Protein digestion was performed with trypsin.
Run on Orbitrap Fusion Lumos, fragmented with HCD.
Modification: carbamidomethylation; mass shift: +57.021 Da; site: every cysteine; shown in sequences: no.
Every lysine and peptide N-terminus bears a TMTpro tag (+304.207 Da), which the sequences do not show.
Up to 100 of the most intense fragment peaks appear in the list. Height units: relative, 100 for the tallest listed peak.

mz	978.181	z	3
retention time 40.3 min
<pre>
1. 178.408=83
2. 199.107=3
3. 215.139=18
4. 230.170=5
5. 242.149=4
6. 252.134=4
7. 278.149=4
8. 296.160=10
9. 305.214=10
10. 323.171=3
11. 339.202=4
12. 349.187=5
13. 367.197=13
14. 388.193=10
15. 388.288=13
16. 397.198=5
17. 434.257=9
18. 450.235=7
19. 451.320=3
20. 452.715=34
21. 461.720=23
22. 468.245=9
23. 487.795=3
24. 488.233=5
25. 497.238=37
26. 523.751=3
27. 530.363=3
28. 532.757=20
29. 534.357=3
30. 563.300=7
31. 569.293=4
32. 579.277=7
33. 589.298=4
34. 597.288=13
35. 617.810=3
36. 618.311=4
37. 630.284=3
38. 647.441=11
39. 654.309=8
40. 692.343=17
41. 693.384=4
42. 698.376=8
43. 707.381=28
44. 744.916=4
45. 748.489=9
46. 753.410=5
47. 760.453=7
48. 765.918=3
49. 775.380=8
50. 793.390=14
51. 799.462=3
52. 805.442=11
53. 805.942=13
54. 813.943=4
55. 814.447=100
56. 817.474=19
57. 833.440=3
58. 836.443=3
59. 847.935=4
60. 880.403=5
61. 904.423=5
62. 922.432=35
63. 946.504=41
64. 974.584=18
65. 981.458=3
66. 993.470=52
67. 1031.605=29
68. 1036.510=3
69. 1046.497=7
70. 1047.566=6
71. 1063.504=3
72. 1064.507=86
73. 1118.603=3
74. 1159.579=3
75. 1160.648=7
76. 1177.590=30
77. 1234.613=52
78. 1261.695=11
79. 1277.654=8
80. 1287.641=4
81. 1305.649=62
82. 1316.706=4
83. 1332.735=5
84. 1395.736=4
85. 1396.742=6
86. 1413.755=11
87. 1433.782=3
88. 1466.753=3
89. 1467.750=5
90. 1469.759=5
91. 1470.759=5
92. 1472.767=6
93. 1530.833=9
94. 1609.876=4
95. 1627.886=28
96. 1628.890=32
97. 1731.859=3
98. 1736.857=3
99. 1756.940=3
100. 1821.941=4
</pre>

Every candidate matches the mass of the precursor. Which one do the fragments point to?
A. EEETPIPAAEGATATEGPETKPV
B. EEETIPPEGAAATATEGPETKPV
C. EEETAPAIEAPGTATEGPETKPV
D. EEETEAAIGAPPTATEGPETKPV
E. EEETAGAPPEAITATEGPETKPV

It is D, EEETEAAIGAPPTATEGPETKPV. Series b and y, matched ions: 14 for A, 14 for B, 14 for C, 24 for D and 14 for E.

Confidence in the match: confident, 99%
Peak annotations:
- int(PT), 199.107
- y2+, 215.139
- int(AIG), 242.149
- int(PPT-H2O), 278.149
- int(PPT), 296.160
- cleaved tag, 305.214
- int(GAPP), 323.171
- int(IGAP), 339.202
- int(APPT), 367.197
- b1+, 434.257
- int(PPTAT), 468.245
- y6++, 487.795
- int(KP), 530.363
- int(TK), 534.357
- b2+, 563.300
- int(PPTATE), 597.288
- y3+, 647.441
- b3+, 692.343
- y4+, 748.489
- int(PETK), 760.453
- y12++, 765.918
- b4-H2O+, 775.380
- b4+, 793.390
- y13-H2O++, 805.442
- y13-H2O++ isotope, 805.942
- y13++, 814.447
- b5-H2O+, 904.423
- b5+, 922.432
- y6+, 974.584
- b6+, 993.470
- y7+, 1031.605
- a7+, 1036.510
- b7-H2O+, 1046.497
- b7+, 1064.507
- b8-H2O+, 1159.579
- y8+, 1160.648
- b8+, 1177.590
- b9+, 1234.613
- y9+, 1261.695
- a10+, 1277.654
- b10-H2O+, 1287.641
- b10+, 1305.649
- y10+, 1332.735
- y11+, 1433.782
- y12+, 1530.833
- y13-H2O+, 1609.876
- y13+, 1627.886
- y13+ isotope, 1628.890